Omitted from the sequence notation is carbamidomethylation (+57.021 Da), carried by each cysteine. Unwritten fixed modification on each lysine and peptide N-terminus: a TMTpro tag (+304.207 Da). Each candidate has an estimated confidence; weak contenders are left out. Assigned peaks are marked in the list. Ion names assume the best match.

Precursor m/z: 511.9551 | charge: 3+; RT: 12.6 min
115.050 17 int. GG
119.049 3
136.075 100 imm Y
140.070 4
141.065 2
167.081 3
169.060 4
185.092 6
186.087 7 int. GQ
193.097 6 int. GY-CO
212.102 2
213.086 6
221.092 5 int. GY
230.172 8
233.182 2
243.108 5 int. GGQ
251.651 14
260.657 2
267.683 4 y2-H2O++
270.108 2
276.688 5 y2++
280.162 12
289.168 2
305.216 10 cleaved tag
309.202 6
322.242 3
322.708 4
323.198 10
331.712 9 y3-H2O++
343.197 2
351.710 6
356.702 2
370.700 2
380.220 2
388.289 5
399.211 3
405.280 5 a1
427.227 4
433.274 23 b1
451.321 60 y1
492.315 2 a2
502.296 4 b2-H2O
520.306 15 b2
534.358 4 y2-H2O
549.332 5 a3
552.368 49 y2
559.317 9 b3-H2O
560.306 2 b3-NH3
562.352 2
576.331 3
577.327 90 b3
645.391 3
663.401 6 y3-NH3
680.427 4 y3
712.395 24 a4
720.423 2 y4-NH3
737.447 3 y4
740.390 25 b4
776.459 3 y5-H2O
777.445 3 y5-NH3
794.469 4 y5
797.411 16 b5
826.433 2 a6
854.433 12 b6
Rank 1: QSGYGGQTK
Confidence in the match: confident, 99%
Modified residues: only the fixed ones | Formula: C54[13C]14H110N14[15N]4O21 | Error: -0.6 ppm | Share of listed intensity explained: 81% | Cleavages seen: 8 of 8 | Order not fixed by the main ion series: none

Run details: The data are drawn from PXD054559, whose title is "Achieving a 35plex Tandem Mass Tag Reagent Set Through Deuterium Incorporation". The sample was taken from Homo sapiens. Sample conditions: material: cells. For digestion, trypsin was used. Acquired with HCD fragmentation.